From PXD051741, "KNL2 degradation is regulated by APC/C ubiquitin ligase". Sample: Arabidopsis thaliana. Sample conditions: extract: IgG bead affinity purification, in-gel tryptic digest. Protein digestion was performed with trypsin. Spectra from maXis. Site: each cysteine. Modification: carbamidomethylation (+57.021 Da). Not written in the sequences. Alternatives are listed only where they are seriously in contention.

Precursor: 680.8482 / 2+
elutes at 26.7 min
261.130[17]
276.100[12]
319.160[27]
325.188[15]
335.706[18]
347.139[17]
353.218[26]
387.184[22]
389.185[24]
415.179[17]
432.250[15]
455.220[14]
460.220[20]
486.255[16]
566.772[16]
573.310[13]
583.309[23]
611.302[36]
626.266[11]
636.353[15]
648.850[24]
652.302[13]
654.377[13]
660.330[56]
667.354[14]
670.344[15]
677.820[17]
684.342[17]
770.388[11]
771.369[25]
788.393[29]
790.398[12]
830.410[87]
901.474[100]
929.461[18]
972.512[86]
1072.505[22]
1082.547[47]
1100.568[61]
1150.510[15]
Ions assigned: 319.160 [y3 +DGK] | 432.250 [y4 +L] | 660.330 [y6 +NN] | 788.393 [y7 +Q] | 901.474 [y8 +L] | 972.512 [y9 +A] | 1100.568 [y10 +Q] | 261.130 [b2 +IM[+15.9949]] | 389.185 [b3 +Q] | 460.220 [b4 +A] | 573.310 [b5 +L] | 929.461 [b8 +QNN] | 770.388 [y7-H2O] | 771.369 [y7-NH3] | 1082.547 [y10-H2O] | 325.188 [b3-CH4SO] | 684.342 [b6-NH3] | 648.850 [parent-CH4SO++] | 276.100 [internal M[+15.9949]Q] | 347.139 [internal M[+15.9949]QA]
Possible identities:
- IM[+15.9949]QALQNNLDGK [high]
Precursor mass error: +0.1 ppm
Bond coverage: 7 of 11
Precursor neutral mass: 1359.682 Da
Stretches of unproven order: I1-M2, D10-K12